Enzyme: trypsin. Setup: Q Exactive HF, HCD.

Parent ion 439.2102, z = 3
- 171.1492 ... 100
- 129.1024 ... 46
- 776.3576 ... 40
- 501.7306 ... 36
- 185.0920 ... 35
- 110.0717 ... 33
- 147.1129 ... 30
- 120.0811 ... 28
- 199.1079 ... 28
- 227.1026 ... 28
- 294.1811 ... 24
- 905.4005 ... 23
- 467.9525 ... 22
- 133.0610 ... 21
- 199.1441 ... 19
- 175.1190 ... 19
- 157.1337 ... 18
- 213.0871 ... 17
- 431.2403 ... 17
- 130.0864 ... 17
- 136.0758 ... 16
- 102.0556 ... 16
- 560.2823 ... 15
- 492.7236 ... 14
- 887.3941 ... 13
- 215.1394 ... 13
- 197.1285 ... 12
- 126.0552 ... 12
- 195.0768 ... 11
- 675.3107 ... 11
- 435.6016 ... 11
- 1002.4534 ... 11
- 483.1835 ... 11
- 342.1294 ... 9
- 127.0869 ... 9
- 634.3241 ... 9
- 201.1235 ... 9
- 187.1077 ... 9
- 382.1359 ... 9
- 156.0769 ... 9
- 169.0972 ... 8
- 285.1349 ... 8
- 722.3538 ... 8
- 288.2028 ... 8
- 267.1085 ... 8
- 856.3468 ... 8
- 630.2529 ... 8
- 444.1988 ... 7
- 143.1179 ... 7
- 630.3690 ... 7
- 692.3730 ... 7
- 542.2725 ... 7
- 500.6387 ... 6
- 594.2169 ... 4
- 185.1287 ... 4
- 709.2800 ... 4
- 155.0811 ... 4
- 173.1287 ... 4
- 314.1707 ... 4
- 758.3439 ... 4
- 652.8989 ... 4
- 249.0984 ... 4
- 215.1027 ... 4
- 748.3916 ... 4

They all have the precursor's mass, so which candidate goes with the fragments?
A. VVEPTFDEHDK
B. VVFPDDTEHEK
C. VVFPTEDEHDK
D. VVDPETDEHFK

It's D: VVDPETDEHFK. Matched b and y fragment ions: 2 for A, 3 for B, 2 for C and 11 for D.

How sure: 99%
Peak assignments: 102.0556 Imm-E; 110.0717 Imm-H; 120.0811 Imm-F; 129.1024 y1-H2O; 130.0864 y1-NH3; 147.1129 y1; 171.1492 a2; 185.0920 int(DP-CO); 187.1077 int(VD-CO); 199.1079 int(PE-CO); 199.1441 b2; 213.0871 int(DP); 215.1027 int(VD); 227.1026 int(PE); 249.0984 int(EH-H2O); 267.1085 int(EH); 285.1349 int(HF); 294.1811 y2; 314.1707 b3; 342.1294 int(DPE); 382.1359 int(DEH); 431.2403 y3; 444.1988 y7-H2O²⁺; 483.1835 int(TDEH); 492.7236 y8-H2O²⁺; 501.7306 y8²⁺; 542.2725 y4-H2O; 560.2823 y4; 675.3107 y5; 709.2800 int(PETDEH); 758.3439 y6-H2O; 776.3576 y6; 887.3941 y7-H2O; 905.4005 y7; 1002.4534 y8